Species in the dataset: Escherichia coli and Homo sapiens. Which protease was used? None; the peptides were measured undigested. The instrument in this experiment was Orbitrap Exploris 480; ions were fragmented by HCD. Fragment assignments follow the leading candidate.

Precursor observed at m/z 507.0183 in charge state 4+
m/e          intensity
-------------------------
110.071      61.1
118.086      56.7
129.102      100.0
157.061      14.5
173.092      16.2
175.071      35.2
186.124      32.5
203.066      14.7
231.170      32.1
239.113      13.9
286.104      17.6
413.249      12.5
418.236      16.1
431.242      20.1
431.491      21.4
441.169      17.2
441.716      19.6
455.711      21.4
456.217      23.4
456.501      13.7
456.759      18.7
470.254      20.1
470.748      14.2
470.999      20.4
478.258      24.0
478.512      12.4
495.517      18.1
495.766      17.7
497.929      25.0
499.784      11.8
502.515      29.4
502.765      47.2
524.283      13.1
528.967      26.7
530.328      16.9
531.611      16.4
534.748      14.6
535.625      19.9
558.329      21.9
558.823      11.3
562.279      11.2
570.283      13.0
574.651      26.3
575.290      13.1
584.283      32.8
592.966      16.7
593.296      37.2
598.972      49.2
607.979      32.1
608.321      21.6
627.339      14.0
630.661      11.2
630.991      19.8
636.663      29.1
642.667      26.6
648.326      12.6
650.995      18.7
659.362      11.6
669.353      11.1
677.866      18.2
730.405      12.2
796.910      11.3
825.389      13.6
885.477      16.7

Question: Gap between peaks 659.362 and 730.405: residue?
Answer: The interval measures 71.043 and matches alanine (A), residue mass 71.037.

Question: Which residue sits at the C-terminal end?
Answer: Valine (V).

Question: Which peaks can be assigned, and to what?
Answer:
mz,ion
118.086,y(1)
231.170,y(2)
530.328,y(5)
659.362,y(6)
730.405,y(7)
558.329,y(11)++
418.236,y(12)+++
528.967,y(15)+++
574.651,y(16)+++
431.242,y(16)++++
456.501,y(17)++++
478.258,y(18)++++
203.066,b(2)
441.169,b(4)
455.711,b(8)++
534.748,b(10)++
584.283,b(11)++
648.326,b(12)++
598.972,b(17)+++
636.663,b(18)+++
286.104,b(3)-H2O
825.389,b(16)-NH3++
175.071,a(2)
502.515,parent-H2O++++
502.765,parent-NH3++++
186.124,int GK
239.113,int TH
413.249,int NGKL
470.254,int HGKF
110.071,immonium H
431.491,y(16)++++ isotope
456.217,b(8)++ isotope
478.512,y(18)++++ isotope

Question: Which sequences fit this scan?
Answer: DSTHGKFHGTVKAENGKLV - 99%